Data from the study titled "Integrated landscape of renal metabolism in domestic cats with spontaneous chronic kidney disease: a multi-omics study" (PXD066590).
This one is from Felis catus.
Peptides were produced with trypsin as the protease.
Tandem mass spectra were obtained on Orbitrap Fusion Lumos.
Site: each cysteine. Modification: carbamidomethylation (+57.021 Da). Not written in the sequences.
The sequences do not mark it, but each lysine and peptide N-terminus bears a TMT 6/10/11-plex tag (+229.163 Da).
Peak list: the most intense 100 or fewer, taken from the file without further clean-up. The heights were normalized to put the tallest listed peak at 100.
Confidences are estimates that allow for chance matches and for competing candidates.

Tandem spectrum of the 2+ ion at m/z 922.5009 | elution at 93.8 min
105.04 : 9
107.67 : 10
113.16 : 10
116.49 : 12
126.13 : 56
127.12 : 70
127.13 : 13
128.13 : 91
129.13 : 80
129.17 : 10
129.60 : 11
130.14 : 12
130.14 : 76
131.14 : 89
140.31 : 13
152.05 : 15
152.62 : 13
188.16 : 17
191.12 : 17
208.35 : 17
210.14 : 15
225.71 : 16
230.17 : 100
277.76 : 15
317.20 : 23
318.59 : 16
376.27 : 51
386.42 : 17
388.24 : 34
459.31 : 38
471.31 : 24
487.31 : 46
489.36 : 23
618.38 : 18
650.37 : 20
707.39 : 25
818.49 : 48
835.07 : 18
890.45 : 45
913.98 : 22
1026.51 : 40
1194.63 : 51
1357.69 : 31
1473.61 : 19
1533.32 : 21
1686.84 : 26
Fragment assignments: 376.27 is y1, 489.36 is y2, 818.49 is y5, 1194.63 is y9, 1357.69 is y10, 317.20 is b1, 388.24 is b2, 487.31 is b3, 650.37 is b4, 707.39 is b5, 1026.51 is b8, 459.31 is a3, 913.98 is p-NH3 2+, 230.17 is tag ion, 126.13 is reporter ion, 127.12 is reporter ion, 127.13 is reporter ion, 128.13 is reporter ion, 129.13 is reporter ion, 130.14 is reporter ion, 130.14 is reporter ion, 131.14 is reporter ion
Assignment: SAVYGFGDQSNLK
Confidence: 0.99
Other candidates: none found
Mods: only the fixed ones
Precursor mass error: -0.5 ppm
Explained intensity: 72%
Bonds covered: 8 of 12
Protein match: Saccharopine dehydrogenase-like oxidoreductase (SCCPDH, A0ABI7WRZ7)
Protein positions: 199-211
Organism: Felis catus